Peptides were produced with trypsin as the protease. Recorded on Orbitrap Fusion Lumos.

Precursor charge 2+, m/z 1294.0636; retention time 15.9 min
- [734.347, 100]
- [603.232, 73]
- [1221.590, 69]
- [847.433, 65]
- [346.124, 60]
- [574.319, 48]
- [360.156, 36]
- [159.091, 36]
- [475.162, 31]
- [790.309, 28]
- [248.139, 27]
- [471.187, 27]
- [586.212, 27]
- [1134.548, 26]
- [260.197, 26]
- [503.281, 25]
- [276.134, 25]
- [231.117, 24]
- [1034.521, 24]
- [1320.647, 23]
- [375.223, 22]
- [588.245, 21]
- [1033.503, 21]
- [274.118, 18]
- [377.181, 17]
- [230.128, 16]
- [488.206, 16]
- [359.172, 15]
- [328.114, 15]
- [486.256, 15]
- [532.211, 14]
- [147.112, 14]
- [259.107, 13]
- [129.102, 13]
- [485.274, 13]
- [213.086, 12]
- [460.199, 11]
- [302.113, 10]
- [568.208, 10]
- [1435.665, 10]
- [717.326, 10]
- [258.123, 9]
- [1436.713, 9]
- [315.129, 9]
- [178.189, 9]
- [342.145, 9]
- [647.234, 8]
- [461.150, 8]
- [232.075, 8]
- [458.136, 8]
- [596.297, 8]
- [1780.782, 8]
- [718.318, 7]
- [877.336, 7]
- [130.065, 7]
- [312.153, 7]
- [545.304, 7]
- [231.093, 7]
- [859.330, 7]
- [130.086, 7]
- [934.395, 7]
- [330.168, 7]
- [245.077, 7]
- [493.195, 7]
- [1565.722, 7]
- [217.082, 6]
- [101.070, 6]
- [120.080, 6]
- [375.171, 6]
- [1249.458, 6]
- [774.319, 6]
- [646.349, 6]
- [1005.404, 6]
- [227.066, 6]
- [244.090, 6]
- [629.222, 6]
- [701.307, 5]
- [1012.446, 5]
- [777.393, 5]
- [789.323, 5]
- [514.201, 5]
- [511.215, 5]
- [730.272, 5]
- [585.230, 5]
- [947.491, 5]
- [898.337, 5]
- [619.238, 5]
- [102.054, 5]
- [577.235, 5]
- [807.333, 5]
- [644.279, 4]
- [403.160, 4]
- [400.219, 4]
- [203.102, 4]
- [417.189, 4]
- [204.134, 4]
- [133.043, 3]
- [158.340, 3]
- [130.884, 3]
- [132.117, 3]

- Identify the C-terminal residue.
  Lysine, symbol K.

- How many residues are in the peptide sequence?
  21 residues.

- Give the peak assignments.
    147.112 y1 +K
  260.197 y2 +L
  375.223 y3 +D
  503.281 y4 +Q
  574.319 y5 +A
  734.347 y6 +C[Carbamidomethyl]
  847.433 y7 +L
  1033.503 y8 +W
  1134.548 y9 +T
  1221.590 y10 +S
  1320.647 y11 +V
  1780.782 y15
  276.134 b2 +QF
  377.181 b3 +T
  807.333 b6 +EDW
  129.102 y1-H2O
  130.086 y1-NH3
  485.274 y4-H2O
  486.256 y4-NH3
  717.326 y6-NH3
  258.123 b2-H2O
  259.107 b2-NH3
  359.172 b3-H2O
  360.156 b3-NH3
  488.206 b4-H2O
  603.232 b5-H2O
  789.323 b6-H2O
  790.309 b6-NH3
  877.336 b7-NH3
  1005.404 b8-H2O
  1249.458 b10-H2O
  101.070 a1
  248.139 a2
  217.082 SE internal
  227.066 ED-H2O internal
  232.075 C[Carbamidomethyl]A internal
  244.090 QD internal
  245.077 ED internal
  274.118 WS internal
  302.113 DW internal
  315.129 AQD internal
  328.114 TED-H2O internal
  346.124 TED internal
  403.160 WSE internal
  460.199 WLC[Carbamidomethyl] internal
  461.150 SEED internal
  475.162 C[Carbamidomethyl]AQD internal
  493.195 FTED internal
  102.054 immonium E
  120.080 immonium F
  133.043 immonium C(cam)
  159.091 immonium W

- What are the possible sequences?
  QFTEDWSEEDVSTWLC[Carbamidomethyl]AQDLK
How sure: 0.99
Alternative assignments: -

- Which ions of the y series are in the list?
  y1, y2, y3, y4, y5, y6, y7, y8, y9, y10, y11 and y15.

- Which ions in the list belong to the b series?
  b2, b3 and b6.

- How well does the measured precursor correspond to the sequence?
  Against the calculated m/z of 1294.0683, the error is -3.6 ppm.